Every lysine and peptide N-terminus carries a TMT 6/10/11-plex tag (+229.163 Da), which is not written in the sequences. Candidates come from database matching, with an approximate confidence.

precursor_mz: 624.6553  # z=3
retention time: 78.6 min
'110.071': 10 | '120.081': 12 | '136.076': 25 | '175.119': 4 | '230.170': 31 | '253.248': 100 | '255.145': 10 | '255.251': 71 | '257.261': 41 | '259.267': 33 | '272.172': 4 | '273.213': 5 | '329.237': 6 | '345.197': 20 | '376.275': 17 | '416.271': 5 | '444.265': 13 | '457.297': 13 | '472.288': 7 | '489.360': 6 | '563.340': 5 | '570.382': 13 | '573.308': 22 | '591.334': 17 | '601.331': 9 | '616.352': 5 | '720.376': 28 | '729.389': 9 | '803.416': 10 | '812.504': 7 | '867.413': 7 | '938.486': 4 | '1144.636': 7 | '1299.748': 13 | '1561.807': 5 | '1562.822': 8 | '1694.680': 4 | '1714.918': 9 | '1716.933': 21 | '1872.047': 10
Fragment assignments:
120.081 → Imm-F
136.076 → Imm-Y
175.119 → y1
230.170 → cleaved tag
255.145 → y2-NH3
272.172 → y2
345.197 → b1
416.271 → a2
444.265 → b2
472.288 → y4
563.340 → a3
591.334 → b3
601.331 → y5
720.376 → b4
729.389 → y6
803.416 → b5-CH4SO
867.413 → b5
Possible peptides:
#1 DVFEM(ox)YLQEISPR [very high]
Modified residues: oxidation on M5; Chemical formula: C81[13C]4H131N18[15N]O26S; Calculated monoisotopic mass: 1870.9338 Da; Mass error: +5.5 ppm; Cleavages seen: 10 of 12; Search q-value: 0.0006; Protein's organism: Pisum sativum; Measured neutral mass: 1870.944 Da; Residues the ladder does not order: Y6-L7, I10-S11

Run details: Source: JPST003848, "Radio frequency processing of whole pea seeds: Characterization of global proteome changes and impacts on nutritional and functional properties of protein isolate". The sample comes from Lathyrus oleraceus subsp. oleraceus. Experimental condition: material: seed protein isolate. The protein sample was treated with trypsin for digestion. Spectrometer: Q Exactive.